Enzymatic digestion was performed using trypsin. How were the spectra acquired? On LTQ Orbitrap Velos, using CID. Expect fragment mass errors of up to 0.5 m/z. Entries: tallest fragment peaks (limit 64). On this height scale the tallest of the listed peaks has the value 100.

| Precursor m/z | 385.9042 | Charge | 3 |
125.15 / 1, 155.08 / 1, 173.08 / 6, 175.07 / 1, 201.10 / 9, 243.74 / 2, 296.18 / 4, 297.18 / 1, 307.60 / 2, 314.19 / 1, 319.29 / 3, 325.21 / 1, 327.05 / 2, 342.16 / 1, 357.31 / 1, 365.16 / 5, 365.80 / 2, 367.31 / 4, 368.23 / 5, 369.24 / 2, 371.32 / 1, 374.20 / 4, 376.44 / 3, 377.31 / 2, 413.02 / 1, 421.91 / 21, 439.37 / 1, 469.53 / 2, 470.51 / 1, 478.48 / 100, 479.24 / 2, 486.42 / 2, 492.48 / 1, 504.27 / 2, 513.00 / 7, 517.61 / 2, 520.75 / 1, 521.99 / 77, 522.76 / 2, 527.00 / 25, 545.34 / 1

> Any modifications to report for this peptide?
No.

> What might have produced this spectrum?
* LSLLDKPEKI [99%]

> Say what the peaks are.
y4 (486.42), y6++ (365.16), y7++ (421.91), y8++ (478.48), y9++ (521.99), b2 (201.10), b3-H2O (296.18), a2 (173.08)